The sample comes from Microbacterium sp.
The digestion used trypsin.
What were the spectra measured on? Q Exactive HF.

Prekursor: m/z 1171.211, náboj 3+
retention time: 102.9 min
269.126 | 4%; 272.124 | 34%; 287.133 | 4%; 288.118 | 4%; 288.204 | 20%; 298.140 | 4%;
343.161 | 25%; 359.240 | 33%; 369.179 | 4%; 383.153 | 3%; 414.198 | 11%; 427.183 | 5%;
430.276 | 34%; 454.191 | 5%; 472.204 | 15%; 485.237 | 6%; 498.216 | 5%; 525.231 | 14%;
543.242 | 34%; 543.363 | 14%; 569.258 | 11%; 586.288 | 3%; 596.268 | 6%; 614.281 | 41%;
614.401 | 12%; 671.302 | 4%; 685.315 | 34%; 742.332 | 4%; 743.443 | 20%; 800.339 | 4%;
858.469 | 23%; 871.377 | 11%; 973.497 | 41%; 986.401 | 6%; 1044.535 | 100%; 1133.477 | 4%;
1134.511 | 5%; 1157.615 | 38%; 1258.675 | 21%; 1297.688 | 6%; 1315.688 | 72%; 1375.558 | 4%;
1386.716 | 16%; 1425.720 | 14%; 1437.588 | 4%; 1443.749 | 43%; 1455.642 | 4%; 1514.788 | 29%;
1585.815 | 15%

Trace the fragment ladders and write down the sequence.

The precursor sits at m/z 1171.211 with charge 3+, so the neutral mass is 3510.611 Da.

y series (read from the C-terminus; start 19.018, water plus a proton):
y2 288.204: +269.186 = a mass that would fit L/I + R
y3 359.240: +71.036 = A
y4 430.276: +71.036 = A
y5 543.363: +113.087 = L/I
y6 614.401: +71.038 = A
y7 743.443: +129.042 = E
y8 858.469: +115.026 = D
y9 973.497: +115.028 = D
y10 1044.535: +71.038 = A
y11 1157.615: +113.080 = L/I
y12 1258.675: +101.060 = T
y13 1315.688: +57.013 = G
y14 1386.716: +71.028 = A
y15 1443.749: +57.033 = G
y16 1514.788: +71.039 = A
y17 1585.815: +71.027 = A
From the last y ion up to MH+: 1925.80 = unidentified residues

b ladder, read from the N-terminal end, beginning with a proton (1.007):
b? 272.124: +271.117 = a mass that would fit D + R
b? 343.161: +71.037 = A
b? 472.204: +129.043 = E
b? 543.242: +71.038 = A
b? 614.281: +71.039 = A
b? 685.315: +71.034 = A
b? 742.332: +57.017 = G
b? 871.377: +129.045 = E
b? 986.401: +115.024 = D
b? 1133.477: +147.076 = F

From b 1133.477, y 1585.815 and the neutral mass: 793.33 = unidentified residues

So far the sequence reads <gap 271.117>AEAAAGEDF<gap 793.33>AAGAGTLADDEALAA<gap 269.186>, with masses in place of the unread parts. Each L may be isoleucine.

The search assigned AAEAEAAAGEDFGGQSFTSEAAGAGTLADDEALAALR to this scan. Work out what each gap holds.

The gap of 271.117 is AAE, calculated 271.117.
The gap of 793.33 is GGQSFTSE, calculated 793.324.
The gap of 269.186 is LR, calculated 269.185.
Calculated mass 3510.602 Da; observed 3510.611 Da.

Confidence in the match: 99%
Fragment annotation: 272.124 (b3), 287.133 (int. GAGT), 288.118 (int. SEA), 288.204 (y2), 343.161 (b4), 359.240 (y3), 430.276 (y4), 454.191 (b5-H2O), 472.204 (b5), 525.231 (b6-H2O), 543.242 (b6), 543.363 (y5), 586.288 (a7), 596.268 (b7-H2O), 614.281 (b7), 614.401 (y6), 685.315 (b8), 742.332 (b9), 743.443 (y7), 858.469 (y8), 871.377 (b10), 973.497 (y9), 986.401 (b11), 1044.535 (y10), 1133.477 (b12), 1157.615 (y11), 1258.675 (y12), 1297.688 (y13-H2O), 1315.688 (y13), 1375.558 (b15), 1386.716 (y14), 1425.720 (y15-H2O), 1443.749 (y15), 1514.788 (y16), 1585.815 (y17)